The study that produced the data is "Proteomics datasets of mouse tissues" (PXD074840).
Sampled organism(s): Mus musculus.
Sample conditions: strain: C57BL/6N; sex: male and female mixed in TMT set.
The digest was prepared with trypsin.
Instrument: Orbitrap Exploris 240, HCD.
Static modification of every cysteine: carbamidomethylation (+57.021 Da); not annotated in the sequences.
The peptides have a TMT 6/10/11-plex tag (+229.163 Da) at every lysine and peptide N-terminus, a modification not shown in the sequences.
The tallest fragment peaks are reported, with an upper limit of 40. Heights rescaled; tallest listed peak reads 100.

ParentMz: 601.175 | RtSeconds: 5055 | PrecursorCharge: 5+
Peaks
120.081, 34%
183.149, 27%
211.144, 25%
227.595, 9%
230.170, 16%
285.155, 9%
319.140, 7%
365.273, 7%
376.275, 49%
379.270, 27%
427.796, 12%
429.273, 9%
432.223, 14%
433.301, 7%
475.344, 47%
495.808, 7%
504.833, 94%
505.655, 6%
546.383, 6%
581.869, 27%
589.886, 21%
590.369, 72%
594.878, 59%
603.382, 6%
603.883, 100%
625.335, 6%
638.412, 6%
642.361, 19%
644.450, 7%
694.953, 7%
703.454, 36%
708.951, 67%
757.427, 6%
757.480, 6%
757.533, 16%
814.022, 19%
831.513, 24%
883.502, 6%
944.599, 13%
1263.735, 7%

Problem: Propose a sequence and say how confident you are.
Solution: GKLPPGPTPLPIIGNFLQIDVK
Posterior probability: 0.99
Other candidates: -

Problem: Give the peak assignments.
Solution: 120.081 is imm(F) | 183.149 is int LP-CO | 211.144 is int LP | 230.170 is whole tag | 285.155 is int IGN | 319.140 is int GNF | 376.275 is y1 | 379.270 is b3 2+ | 427.796 is b4 2+ | 432.223 is int IGNF | 475.344 is y2 | 504.833 is b6 2+ | 590.369 is y3 | 594.878 is b8-H2O 2+ | 603.883 is b8 2+ | 642.361 is int PIIGNF | 644.450 is b2 | 703.454 is y4 | 708.951 is b10 2+ | 757.480 is b11 2+ | 757.533 is b3 | 814.022 is b12 2+ | 831.513 is y5 | 944.599 is y6